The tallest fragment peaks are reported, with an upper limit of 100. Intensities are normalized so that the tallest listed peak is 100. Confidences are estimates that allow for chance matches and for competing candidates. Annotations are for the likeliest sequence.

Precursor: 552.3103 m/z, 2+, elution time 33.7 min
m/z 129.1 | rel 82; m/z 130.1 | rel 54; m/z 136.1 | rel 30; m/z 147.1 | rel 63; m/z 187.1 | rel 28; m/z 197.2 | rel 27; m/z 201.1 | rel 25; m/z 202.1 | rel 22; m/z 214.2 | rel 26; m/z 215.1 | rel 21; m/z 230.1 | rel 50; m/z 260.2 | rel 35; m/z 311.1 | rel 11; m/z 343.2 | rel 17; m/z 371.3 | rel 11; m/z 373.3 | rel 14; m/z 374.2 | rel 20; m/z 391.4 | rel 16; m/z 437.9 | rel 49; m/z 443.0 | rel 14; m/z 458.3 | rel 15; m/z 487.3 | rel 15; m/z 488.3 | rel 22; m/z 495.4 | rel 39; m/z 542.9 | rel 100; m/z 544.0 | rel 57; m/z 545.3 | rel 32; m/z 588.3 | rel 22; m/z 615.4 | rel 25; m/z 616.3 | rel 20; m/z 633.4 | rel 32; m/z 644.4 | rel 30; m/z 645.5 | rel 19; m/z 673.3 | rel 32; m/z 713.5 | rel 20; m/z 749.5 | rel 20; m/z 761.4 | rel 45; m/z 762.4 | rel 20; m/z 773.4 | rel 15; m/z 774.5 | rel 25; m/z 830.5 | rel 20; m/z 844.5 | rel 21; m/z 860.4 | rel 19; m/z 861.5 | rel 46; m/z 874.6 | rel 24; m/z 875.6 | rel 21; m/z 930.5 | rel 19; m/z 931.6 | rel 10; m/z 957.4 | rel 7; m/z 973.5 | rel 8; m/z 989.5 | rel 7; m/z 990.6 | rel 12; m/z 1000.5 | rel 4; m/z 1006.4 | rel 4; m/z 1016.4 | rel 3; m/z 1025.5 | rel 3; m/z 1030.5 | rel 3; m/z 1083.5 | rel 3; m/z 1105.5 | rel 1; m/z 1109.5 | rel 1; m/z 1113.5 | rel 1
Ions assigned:
ion	m/z
y1 +K	147.1
y2 +L	260.2
y3 +L	373.3
y5 +EM	633.4
y6 +K	761.4
y7 +I	874.6
y7++	437.9
y8 +D	989.5
y8++	495.4
b2 +ND	230.1
b3 +I	343.2
b7	844.5
b8 +L	957.4
y1-H2O	129.1
y4-NH3	487.3
y5-H2O	615.4
parent-H2O++	542.9
y6 isotope	762.4
Best match: NDIKEMLLK - 99%
Molecular formula: C48H86N12O15S | Monoisotopic mass: 1102.6056 Da | Backbone bonds with an ion: 7 of 8 | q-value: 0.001 | Protein match: LINE-1 type transposase domain-containing protein 1 (L1td1, Q587J6) | Position in protein: 66-74 | Protein's organism: Mus musculus | Precursor neutral mass: 1102.606 Da | Residues whose order the peaks leave open: E5-M6

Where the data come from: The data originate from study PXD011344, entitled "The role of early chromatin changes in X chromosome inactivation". The sample was taken from Mus musculus. Proteins were subjected to digestion with trypsin. The fragmentation method was HCD, and the measurements were made on Orbitrap Fusion. The fragment scans are low resolution (about ±0.5 m/z).